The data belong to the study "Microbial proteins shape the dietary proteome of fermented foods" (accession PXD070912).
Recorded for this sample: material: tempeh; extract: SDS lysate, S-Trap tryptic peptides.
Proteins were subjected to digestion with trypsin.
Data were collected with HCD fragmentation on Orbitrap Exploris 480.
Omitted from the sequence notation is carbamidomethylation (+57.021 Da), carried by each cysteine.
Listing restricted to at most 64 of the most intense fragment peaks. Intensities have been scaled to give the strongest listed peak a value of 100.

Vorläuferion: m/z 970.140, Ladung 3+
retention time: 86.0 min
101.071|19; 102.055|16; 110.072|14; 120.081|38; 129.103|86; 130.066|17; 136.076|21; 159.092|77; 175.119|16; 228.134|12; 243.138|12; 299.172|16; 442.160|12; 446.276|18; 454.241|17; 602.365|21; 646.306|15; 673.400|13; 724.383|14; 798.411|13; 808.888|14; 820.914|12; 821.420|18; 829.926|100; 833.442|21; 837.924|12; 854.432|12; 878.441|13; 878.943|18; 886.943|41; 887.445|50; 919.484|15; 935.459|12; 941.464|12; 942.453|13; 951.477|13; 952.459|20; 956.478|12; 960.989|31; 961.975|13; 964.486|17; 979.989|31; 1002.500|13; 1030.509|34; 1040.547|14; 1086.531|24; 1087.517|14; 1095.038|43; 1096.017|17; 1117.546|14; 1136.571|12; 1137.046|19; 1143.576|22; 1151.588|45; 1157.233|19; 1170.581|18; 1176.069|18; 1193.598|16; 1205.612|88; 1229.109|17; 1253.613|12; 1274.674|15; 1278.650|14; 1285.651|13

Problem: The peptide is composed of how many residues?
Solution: A total of 26 residues.

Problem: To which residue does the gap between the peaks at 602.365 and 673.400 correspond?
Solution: gap=71.035; residue=alanine (A); residue mass=71.037

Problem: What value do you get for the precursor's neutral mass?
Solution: A neutral mass of 2907.398 Da follows from (m/z − 1.00728) × 3.

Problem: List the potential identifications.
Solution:
- ESEGGFIETWNPNNKPFQCAGVALSR (prob. 0.90)

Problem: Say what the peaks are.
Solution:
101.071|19 immonium Q; 102.055|16 a1; 110.072|14 ?; 120.081|38 immonium F; 129.103|86 ?; 130.066|17 ?; 136.076|21 ?; 159.092|77 immonium W; 175.119|16 y1; 228.134|12 int. AGV; 243.138|12 ?; 299.172|16 int. AGVA; 442.160|12 b5-H2O; 446.276|18 y4; 454.241|17 int. PNNK; 602.365|21 y6; 646.306|15 ?; 673.400|13 y7; 724.383|14 y13^2+; 798.411|13 ?; 808.888|14 ?; 820.914|12 y15-H2O^2+; 821.420|18 y15-NH3^2+; 829.926|100 y15^2+; 833.442|21 y8; 837.924|12 ?; 854.432|12 ?; 878.441|13 y16-NH3^2+; 878.943|18 y16-NH3^2+ M+1; 886.943|41 y16^2+; 887.445|50 y16^2+ M+1; 919.484|15 ?; 935.459|12 ?; 941.464|12 ?; 942.453|13 ?; 951.477|13 ?; 952.459|20 ?; 956.478|12 ?; 960.989|31 ?; 961.975|13 ?; 964.486|17 ?; 979.989|31 y17^2+; 1002.500|13 ?; 1030.509|34 y18^2+; 1040.547|14 ?; 1086.531|24 y19-NH3^2+; 1087.517|14 ?; 1095.038|43 y19^2+; 1096.017|17 ?; 1117.546|14 ?; 1136.571|12 ?; 1137.046|19 ?; 1143.576|22 ?; 1151.588|45 y20^2+; 1157.233|19 ?; 1170.581|18 ?; 1176.069|18 ?; 1193.598|16 ?; 1205.612|88 y11; 1229.109|17 ?; 1253.613|12 y22^2+; 1274.674|15 ?; 1278.650|14 ?; 1285.651|13 ?

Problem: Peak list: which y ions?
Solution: y1, y4, y6, y7, y8, y11, y13, y15, y16, y17, y18, y19, y20 and y22.

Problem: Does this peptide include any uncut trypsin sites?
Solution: None.